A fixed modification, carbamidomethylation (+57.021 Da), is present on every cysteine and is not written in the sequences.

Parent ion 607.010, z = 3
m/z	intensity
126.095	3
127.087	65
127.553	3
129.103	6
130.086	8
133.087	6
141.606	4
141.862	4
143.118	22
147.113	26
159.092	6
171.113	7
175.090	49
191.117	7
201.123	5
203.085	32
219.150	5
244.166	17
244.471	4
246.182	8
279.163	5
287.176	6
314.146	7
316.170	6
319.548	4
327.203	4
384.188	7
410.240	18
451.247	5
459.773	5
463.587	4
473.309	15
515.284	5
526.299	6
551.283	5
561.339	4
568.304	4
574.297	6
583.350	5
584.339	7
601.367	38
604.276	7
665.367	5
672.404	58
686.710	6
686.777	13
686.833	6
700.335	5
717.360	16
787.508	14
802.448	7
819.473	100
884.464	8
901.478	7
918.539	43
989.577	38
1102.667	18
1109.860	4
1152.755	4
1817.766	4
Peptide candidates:
1) AMLSNSLLAVFAQNLVK, high, 99%
Chemical formula: C82H139N21O23S
Explained intensity: 70%
Bonds covered: 12 of 16
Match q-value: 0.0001
Measured neutral mass: 1818.008 Da
Stretches of unproven order: A1-M2, S4-S6, N14-L15
Ion assignments: y1-H2O (129.103), y1-NH3 (130.086), int. AV-CO (143.118), y1 (147.113), int. AV (171.113), a2 (175.090), int. LS (201.123), b2 (203.085), y2 (246.182), int. AQN (314.146), b3 (316.170), int. NLV (327.203), y7²⁺ (410.240), y8²⁺ (459.773), y4 (473.309), y5-NH3 (584.339), y5 (601.367), b6 (604.276), y6 (672.404), b7-NH3 (700.335), b7 (717.360), y7-NH3 (802.448), y7 (819.473), b9-NH3 (884.464), b9 (901.478), y8 (918.539), y9 (989.577), y10 (1102.667)

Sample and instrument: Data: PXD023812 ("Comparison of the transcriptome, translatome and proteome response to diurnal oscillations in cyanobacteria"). Sample: Synechocystis sp. PCC 6803 substr. GT-I. The sample: strain: PCC 6803 substrain GT-I; material: cells; medium: BG-11; setting: turbidostat photobioreactor, artificial day-night light regime, 7% CO2. Digestion of the proteins employed trypsin. Instrument and fragmentation method: Q Exactive HF, HCD.